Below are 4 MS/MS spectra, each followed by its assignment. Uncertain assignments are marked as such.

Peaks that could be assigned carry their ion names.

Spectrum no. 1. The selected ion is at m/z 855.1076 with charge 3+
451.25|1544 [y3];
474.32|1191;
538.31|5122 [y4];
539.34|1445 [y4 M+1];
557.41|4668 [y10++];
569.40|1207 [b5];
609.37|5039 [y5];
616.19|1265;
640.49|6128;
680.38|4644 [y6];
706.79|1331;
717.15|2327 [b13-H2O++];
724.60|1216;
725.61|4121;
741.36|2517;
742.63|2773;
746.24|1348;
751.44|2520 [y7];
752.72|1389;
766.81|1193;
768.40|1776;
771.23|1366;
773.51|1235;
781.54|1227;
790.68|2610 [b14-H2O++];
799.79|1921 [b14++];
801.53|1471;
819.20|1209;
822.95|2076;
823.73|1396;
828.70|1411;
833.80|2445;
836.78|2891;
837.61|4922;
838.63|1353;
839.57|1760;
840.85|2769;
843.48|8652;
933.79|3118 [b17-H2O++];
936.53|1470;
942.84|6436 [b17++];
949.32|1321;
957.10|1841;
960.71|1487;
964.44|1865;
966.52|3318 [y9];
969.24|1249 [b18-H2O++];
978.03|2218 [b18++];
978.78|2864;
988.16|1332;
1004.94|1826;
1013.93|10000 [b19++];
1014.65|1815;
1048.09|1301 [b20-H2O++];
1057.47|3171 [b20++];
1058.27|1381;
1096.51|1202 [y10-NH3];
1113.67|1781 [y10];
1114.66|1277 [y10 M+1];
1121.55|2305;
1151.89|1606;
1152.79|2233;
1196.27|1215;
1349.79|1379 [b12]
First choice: ENPIDIDKLLVVTFTNAAASEM[+15.9949]R
Certainty: confident

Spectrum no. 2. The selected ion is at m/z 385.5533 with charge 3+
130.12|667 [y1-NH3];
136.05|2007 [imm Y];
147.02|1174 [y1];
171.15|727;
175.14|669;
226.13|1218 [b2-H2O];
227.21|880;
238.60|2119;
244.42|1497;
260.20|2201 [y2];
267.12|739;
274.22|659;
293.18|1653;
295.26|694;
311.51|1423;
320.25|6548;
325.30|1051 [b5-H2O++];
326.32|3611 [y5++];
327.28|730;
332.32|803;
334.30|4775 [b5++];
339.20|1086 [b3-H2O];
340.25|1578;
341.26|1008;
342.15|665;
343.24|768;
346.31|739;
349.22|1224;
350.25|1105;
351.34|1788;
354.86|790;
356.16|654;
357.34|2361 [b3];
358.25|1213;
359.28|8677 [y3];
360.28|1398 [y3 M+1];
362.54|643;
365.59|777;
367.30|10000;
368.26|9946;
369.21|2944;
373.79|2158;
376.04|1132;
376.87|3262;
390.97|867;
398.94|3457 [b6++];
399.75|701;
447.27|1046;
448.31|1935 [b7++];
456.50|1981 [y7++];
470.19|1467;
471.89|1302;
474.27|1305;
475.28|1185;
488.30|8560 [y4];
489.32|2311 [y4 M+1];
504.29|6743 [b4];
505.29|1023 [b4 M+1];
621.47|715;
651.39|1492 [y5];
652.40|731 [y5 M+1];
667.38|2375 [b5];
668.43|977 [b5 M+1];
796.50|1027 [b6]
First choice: DKIFYEVLK
Certainty: confident

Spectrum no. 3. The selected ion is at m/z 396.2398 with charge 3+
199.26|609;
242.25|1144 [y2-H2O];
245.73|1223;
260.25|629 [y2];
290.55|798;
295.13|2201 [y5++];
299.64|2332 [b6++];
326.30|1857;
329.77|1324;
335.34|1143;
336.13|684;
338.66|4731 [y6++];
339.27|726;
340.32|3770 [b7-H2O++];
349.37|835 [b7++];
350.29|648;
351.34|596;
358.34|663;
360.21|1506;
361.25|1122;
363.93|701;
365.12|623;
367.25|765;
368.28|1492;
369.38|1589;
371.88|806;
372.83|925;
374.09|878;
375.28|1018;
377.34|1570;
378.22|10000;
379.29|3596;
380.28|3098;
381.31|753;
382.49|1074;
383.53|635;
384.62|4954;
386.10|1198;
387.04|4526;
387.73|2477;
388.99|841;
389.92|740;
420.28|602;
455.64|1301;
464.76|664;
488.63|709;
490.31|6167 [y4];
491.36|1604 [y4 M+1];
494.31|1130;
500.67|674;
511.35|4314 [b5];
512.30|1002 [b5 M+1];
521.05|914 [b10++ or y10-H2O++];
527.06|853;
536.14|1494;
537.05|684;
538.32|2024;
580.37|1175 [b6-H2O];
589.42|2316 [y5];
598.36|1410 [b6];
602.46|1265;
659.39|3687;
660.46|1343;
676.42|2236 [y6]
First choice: KPATISVTEIK
Certainty: confident

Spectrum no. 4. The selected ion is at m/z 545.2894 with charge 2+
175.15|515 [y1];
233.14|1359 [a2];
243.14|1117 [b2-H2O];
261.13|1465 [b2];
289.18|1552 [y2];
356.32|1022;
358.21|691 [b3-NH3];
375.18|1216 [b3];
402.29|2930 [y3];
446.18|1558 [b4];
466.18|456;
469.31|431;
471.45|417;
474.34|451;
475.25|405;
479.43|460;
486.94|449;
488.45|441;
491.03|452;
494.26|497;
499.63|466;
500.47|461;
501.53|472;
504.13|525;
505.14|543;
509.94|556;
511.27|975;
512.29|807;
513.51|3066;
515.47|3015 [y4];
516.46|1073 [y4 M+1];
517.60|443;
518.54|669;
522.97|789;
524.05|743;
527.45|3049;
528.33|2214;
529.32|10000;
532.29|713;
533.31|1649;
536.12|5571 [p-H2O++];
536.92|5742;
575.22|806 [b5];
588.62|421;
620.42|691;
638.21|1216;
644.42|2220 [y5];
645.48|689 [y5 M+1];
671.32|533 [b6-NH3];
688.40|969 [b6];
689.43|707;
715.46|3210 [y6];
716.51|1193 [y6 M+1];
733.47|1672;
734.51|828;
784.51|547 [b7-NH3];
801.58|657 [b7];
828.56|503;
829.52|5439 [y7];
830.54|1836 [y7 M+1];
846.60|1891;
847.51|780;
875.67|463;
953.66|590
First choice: M[+15.9949]LNAEIINR
Certainty: tentative
Competing matches: M[+15.9949]LNAELINR - tentative

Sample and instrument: Sample species: Clostridioides difficile 050-P50-2011. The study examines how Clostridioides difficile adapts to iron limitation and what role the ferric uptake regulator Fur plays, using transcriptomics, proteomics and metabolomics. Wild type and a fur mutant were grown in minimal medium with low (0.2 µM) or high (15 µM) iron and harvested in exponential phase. Experimental condition: material: cells (cytoplasmic proteome); genotype: wild type; treatment: low iron; dose: 0.2 µM iron; time: exponential growth phase; medium: Clostridium difficile minimal medium (CDMM). The sample was digested using trypsin. The instrument in this experiment was LTQ Orbitrap Elite; ions were fragmented by CID. The fragment scans are low resolution (about ±0.5 m/z).